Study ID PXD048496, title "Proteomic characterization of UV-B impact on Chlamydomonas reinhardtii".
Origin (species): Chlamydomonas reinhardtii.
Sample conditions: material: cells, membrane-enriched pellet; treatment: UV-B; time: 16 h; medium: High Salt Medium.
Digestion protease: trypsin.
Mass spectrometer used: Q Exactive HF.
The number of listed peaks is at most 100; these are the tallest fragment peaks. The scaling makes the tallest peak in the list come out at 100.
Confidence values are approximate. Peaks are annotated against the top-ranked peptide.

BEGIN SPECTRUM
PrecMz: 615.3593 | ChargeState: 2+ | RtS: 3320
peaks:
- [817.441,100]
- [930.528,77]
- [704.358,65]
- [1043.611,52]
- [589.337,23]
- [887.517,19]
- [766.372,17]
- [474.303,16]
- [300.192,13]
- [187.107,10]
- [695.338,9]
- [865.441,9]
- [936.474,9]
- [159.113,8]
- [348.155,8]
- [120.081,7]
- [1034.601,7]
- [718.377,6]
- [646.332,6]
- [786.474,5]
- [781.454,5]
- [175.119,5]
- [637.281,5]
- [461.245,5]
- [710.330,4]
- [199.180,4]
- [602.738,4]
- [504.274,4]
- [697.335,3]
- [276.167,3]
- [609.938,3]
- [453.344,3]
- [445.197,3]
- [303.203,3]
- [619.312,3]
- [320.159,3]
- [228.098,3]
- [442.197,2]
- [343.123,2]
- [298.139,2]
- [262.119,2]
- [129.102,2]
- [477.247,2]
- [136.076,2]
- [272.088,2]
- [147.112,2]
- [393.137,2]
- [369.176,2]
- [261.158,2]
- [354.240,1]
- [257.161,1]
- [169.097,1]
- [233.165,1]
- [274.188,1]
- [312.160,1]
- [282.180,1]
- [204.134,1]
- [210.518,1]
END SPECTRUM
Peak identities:
y1 +R 175.119
y2 +V 274.188
y4 +SI 474.303
y5 +D 589.337
y6 +D 704.358
y7 +I 817.441
y8 +L 930.528
y9 +L 1043.611
b2 +SV 187.107
b3 +L 300.192
y2-NH3 257.161
b2-H2O 169.097
b3-H2O 282.180
a2 159.113
Matches:
#1 SVLLIDDSIVR (confidence 99%)
Molecular formula: C54H96N14O18
Calculated mass: 1228.7027 Da
Mass error: +1.1 ppm
Share of listed intensity explained: 66%
Backbone bonds with an ion: 8 of 10
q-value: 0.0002
Source protein: amidophosphoribosyltransferase (CHLRE_05g234638v5, A0A2K3DSL4)
Position in protein: 451-461
Measured neutral mass: 1228.704 Da
Order not shown by the fragments: S1-V2, S8-I9